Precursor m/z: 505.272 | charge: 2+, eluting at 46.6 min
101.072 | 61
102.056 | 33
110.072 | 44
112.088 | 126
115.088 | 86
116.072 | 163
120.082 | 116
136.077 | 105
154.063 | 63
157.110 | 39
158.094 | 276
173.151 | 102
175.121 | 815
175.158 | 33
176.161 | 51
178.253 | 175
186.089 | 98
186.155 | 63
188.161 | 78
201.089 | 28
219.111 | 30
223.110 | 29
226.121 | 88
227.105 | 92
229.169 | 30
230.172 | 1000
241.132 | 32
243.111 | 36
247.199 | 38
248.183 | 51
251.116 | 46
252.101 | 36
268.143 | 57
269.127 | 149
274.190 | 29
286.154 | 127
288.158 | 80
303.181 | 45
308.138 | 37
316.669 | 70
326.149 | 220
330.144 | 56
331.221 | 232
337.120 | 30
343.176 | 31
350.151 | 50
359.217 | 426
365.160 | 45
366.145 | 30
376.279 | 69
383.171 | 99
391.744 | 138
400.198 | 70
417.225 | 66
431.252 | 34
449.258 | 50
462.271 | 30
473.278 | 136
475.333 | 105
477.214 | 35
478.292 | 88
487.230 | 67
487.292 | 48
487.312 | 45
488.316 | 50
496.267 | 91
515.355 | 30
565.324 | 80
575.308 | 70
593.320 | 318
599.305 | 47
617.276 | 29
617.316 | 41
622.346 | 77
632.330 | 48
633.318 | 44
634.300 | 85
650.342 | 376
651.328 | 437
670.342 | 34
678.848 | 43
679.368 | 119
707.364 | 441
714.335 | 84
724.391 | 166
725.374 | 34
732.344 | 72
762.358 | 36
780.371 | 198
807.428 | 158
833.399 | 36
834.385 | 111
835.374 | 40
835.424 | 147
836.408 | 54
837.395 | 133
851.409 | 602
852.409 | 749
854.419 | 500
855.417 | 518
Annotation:
mz,ion
175.121,y1
303.181,y2
417.225,y4
651.328,y6
359.217,b1
593.320,b3
650.342,b4
707.364,b5
835.424,b6
157.110,y1-18
158.094,y1-17
286.154,y2-17
343.176,y3-17
400.198,y4-17
487.230,y5-17
633.318,y6-18
634.300,y6-17
575.308,b3-18
632.330,b4-18
331.221,a1
478.292,a2
565.324,a3
622.346,a4
679.368,a5
807.428,a6
496.267,p-18(2+)
243.111,internal-GGQ
330.144,internal-SGGQ
101.072,immonium Q
102.056,immonium E
112.088,immonium R-17
120.082,immonium F
230.172,whole tag
Call: [TMT6plex]-EFSGGQR
Match probability: 95%
Modifications: a TMT 6/10/11-plex tag on the N-terminus; Theoretical neutral mass: 1008.5191 Da; Intensity explained: 48%; Bonds covered: 5 of 6; Precursor neutral mass: 1008.529 Da; Peptide ends: one end was not made by the enzyme; Order not fixed by the main ion series: F2-S3

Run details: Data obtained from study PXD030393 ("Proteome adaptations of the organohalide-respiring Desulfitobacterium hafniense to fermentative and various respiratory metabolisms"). Organism: Desulfitobacterium hafniense DCB-2. Sample details: strain: DCB-2; material: cells; extract: OFF-Gel peptide fraction; fraction: 07. The protein sample was treated with trypsin for digestion. Fragmentation: HCD; instrument: Orbitrap Fusion Lumos.